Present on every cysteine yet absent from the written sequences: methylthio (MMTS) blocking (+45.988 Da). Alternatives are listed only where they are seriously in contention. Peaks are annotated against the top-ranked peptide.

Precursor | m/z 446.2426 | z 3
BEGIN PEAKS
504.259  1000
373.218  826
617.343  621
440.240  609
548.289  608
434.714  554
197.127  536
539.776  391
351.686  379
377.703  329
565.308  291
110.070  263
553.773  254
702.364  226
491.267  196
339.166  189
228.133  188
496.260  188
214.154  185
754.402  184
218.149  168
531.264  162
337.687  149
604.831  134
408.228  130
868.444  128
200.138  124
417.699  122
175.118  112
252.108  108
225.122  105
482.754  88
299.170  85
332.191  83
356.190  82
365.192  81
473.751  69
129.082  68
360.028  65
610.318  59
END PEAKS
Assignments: 175.12 [y1 +R], 373.22 [y3 +PT], 504.26 [y4 +M], 617.34 [y5 +I], 754.40 [y6 +H], 377.70 [y6++], 868.44 [y7 +N], 491.27 [y8++ +L], 548.29 [y9++ +N], 604.83 [y10++ +L], 356.19 [b3 +QLN], 482.75 [b8++], 539.78 [y9-NH3++], 225.12 [b2-NH3], 339.17 [b3-NH3], 565.31 [b5-H2O], 702.36 [b6-H2O], 351.69 [b6-H2O++], 408.23 [b7-H2O++], 473.75 [b8-H2O++], 214.15 [a2], 440.24 [precursor-H2O+++], 200.14 [int(LN-CO)], 228.13 [int(LN)], 252.11 [int(NH)], 365.19 [int(LNH)], 110.07 [imm H]
ID: QLNLNHIMPTR (almost certain)
Modifications: none | Chemical formula: C57H97N19O16S | Monoisotopic mass: 1335.7081 Da | Error: -1.6 ppm | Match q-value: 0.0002 | Measured neutral mass: 1335.706 Da | Order not shown by the fragments: P9-T10

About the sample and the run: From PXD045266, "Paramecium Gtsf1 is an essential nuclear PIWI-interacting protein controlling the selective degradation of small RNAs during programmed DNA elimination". Organism of origin: Paramecium triaurelia. The sample: strain: 51; material: whole cells; time: about 1.5 h before onset of autogamy; extract: anti-FLAG immunoprecipitation. The enzyme used for digestion was trypsin. MS used: LTQ Orbitrap Elite.